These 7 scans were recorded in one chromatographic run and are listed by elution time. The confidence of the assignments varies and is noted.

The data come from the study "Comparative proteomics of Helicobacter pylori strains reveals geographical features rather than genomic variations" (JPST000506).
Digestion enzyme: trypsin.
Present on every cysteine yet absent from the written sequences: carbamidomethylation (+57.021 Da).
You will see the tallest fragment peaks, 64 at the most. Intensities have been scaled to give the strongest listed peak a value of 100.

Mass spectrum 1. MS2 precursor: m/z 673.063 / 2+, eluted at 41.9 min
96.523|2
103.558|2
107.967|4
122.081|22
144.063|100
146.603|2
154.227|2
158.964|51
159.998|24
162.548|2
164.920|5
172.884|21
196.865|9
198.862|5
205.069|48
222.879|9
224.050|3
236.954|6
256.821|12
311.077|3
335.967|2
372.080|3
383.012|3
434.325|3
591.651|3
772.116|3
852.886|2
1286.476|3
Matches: no reliable match

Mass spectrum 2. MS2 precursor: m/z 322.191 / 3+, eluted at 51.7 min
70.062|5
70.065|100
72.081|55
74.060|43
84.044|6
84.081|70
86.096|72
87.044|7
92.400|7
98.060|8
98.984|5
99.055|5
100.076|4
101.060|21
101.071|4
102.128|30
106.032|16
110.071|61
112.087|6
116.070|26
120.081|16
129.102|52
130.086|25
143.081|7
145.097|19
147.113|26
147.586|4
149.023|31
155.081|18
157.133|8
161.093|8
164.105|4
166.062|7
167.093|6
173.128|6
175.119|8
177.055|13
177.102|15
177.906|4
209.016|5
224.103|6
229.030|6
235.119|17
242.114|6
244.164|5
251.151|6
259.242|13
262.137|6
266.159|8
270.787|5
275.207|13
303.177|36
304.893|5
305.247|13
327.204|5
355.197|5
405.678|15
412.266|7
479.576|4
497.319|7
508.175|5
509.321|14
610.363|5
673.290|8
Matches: unknown

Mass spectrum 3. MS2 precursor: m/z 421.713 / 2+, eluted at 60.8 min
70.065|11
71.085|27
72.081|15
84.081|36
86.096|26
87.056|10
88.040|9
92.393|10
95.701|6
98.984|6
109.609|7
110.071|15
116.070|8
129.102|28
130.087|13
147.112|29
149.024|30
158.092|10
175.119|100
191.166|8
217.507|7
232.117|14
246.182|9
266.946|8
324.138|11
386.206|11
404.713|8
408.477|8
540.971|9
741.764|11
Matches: unidentified

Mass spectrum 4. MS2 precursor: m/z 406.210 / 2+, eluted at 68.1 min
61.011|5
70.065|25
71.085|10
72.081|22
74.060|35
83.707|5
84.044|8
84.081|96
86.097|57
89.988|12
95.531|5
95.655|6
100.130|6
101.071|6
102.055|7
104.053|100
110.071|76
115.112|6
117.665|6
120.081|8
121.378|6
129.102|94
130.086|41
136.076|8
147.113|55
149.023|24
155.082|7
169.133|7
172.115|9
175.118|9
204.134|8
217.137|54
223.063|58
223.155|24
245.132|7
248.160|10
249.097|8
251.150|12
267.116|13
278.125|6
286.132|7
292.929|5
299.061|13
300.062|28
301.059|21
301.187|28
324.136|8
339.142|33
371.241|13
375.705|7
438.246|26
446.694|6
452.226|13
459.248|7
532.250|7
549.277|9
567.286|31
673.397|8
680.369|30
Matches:
* MLEHGPK	strong
Formula: C35H58N10O10S
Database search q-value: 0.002
Order not fixed by the main ion series: G5-P6
Identified fragments:
* 70.065 = P immonium
* 84.044 = E-H2O immonium
* 84.081 = K-NH3 immonium
* 86.097 = L/I immonium
* 102.055 = E immonium
* 104.053 = M immonium
* 110.071 = H immonium
* 129.102 = y1-H2O
* 130.086 = y1-NH3
* 147.113 = y1
* 155.082 = int GP
* 217.137 = a2
* 245.132 = b2
* 301.187 = y3
* 438.246 = y4
* 549.277 = y5-H2O
* 567.286 = y5
* 680.369 = y6

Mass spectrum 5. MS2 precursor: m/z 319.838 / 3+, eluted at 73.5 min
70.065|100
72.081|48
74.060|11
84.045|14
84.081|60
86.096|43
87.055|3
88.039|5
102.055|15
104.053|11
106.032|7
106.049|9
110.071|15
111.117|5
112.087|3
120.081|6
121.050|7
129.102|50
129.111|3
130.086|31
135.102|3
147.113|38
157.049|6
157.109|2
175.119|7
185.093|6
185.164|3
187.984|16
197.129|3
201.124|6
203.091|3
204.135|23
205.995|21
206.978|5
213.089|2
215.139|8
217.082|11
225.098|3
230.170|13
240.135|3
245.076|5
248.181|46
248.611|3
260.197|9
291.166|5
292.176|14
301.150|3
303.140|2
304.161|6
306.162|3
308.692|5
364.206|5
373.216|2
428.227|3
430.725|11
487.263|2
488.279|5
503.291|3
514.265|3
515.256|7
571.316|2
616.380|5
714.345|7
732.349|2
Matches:
* PDELRAEK	strong
Formula: C40H68N12O15
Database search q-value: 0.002
Order not fixed by the main ion series: A6-E7
Identified fragments:
* 70.065 = P immonium
* 74.060 = y1²⁺
* 84.045 = E-H2O immonium
* 84.081 = K-NH3 immonium
* 86.096 = L/I immonium
* 88.039 = D immonium
* 102.055 = E immonium
* 112.087 = R-NH3 immonium
* 129.102 = y1-H2O
* 130.086 = y1-NH3
* 147.113 = y1
* 185.093 = a2
* 213.089 = b2
* 306.162 = b5²⁺
* 308.692 = y5²⁺
* 364.206 = y6-H2O²⁺
* 373.216 = y6²⁺
* 430.725 = y7²⁺
* 503.291 = y4
* 514.265 = int DELR
* 616.380 = y5

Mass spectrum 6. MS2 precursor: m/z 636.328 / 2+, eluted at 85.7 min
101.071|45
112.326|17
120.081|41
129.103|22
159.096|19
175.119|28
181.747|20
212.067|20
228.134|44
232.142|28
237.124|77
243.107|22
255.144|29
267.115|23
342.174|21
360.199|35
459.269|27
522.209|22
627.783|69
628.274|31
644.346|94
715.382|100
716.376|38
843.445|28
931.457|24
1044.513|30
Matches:
* INSNQANAVQGR	very strong
Formula: C50H86N20O19
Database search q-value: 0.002
Order not fixed by the main ion series: I1-N2, S3-N4, N7-A8
Identified fragments:
* 101.071 = Q immonium
* 175.119 = y1
* 228.134 = b2
* 232.142 = y2
* 243.107 = int NQ
* 360.199 = y3
* 459.269 = y4
* 644.346 = y6
* 715.382 = y7
* 843.445 = y8
* 1044.513 = y10

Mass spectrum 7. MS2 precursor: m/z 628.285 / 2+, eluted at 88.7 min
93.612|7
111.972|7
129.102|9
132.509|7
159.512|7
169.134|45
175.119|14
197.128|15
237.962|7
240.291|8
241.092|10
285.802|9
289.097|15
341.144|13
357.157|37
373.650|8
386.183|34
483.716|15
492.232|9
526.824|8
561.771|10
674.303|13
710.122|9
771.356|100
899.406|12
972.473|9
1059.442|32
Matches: none found